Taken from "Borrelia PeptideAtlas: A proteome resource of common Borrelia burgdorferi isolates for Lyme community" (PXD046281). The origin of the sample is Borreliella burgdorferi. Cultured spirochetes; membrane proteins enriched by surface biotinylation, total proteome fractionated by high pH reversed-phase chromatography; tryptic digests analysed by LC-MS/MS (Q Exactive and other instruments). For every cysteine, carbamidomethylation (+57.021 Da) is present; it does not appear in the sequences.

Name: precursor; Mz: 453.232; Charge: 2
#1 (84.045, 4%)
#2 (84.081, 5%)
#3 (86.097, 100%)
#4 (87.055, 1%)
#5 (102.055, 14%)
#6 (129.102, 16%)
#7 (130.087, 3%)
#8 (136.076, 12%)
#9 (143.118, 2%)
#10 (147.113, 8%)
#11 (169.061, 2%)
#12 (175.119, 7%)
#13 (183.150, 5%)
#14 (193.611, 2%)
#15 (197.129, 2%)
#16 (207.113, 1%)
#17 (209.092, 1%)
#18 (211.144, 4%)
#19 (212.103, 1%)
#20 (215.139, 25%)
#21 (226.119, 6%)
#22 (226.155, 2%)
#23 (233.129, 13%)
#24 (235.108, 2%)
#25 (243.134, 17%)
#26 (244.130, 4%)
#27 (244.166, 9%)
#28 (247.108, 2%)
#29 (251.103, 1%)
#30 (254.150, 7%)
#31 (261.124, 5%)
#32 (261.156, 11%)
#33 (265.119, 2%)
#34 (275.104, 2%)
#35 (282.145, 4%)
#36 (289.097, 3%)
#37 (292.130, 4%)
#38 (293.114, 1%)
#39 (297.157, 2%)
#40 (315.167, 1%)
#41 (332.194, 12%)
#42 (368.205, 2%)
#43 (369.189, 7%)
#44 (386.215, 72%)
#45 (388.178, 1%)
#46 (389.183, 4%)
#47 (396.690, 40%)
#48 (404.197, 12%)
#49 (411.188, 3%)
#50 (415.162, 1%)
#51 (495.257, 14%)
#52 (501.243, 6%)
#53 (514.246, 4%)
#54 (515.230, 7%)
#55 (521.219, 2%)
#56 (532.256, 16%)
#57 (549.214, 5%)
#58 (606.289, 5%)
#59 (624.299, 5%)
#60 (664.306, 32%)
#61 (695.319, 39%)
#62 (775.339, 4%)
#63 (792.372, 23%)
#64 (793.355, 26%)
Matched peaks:
m/z 147.113: y1 +K
m/z 261.156: y2 +N
m/z 792.372: y7
m/z 396.690: y7 2+
m/z 215.139: b2 +LT
m/z 129.102: y1-H2O
m/z 130.087: y1-NH3
m/z 244.130: y2-NH3
m/z 388.178: y7-NH3 2+
m/z 197.129: b2-H2O
m/z 297.157: internal LSN-H2O
m/z 315.167: internal LSN
m/z 84.081: immonium K-NH3
m/z 86.097: immonium L/I
m/z 87.055: immonium N
Peptide call: LTN(+0.98)N(+0.98)LSNK
Confidence: highly likely, 90%
Other possibilities: LTNN(+0.98)LSN(+0.98)K (less likely, 5%)
Too few site-determining ions to place the modification firmly.
PTMs: deamidation on N3 and deamidation on N4
Chemical formula: C37H64N10O16
Monoisotopic mass: 904.4502 Da
Measured neutral mass: 904.449 Da